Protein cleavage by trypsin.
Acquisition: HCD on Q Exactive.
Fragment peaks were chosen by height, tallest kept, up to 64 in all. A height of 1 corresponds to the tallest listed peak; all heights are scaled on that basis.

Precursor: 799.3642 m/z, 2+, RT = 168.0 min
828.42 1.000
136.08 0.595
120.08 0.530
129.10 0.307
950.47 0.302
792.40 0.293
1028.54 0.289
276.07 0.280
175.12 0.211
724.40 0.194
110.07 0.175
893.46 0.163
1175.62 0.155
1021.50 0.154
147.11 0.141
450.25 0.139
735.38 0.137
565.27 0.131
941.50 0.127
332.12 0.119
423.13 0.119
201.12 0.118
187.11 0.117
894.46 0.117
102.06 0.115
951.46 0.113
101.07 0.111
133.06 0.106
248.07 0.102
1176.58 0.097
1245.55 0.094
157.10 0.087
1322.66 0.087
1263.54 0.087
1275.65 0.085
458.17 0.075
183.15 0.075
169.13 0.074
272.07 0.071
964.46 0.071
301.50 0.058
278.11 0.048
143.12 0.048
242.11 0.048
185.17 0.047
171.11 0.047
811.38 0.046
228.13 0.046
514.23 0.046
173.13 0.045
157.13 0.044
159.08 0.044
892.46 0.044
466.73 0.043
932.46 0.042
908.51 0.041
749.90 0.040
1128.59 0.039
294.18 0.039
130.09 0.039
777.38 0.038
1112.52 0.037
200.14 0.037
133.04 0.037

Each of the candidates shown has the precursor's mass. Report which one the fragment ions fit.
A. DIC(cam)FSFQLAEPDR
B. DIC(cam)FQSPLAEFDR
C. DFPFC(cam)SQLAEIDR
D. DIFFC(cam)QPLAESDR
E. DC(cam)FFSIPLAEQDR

Answer E: DC(cam)FFSIPLAEQDR. Ion types: b and y; matched: 2 for A, 1 for B, 1 for C, 2 for D and 8 for E.

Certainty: 90%
Peak labels: y1 = 175.12, y7 = 828.42, y8 = 941.50, y9 = 1028.54, y10 = 1175.62, y11 = 1322.66, b2 = 276.07, b3 = 423.13, a2 = 248.07, immonium Q = 101.07, immonium E = 102.06, immonium F = 120.08, immonium C(cam) = 133.04